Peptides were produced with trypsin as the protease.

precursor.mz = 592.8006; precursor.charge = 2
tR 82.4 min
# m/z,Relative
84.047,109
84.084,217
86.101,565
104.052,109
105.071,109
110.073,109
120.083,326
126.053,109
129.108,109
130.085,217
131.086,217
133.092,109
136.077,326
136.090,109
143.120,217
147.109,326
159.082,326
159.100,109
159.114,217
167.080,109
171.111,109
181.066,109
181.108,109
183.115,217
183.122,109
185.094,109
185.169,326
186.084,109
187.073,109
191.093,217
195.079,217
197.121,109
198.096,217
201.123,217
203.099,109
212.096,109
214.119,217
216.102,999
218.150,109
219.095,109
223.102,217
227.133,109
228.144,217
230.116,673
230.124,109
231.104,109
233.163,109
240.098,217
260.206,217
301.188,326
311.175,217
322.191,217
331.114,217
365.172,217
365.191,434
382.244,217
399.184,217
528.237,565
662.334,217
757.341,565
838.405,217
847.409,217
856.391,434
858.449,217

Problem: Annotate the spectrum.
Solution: 216.102 (b3) | 528.237 (y4) | 757.341 (y6) | 365.191 (y3) | 856.391 (y7) | 136.077 (Imm-Y) | 147.109 (y1) | 159.082 (b2) | 130.085 (y1-NH3) | 131.086 (a2) | 311.175 (b4-H2O) | 838.405 (y7-H2O) | 104.052 (Imm-M)

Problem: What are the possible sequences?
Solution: TGGIVTQYSMK
Assignment confidence: very high

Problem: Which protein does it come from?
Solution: DNA polymerase III subunit alpha (dnaE, P56157, Helicobacter pylori), residues 569 to 579.

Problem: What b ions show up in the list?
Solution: b2 and b3.

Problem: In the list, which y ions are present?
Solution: y1, y3, y4, y6 and y7.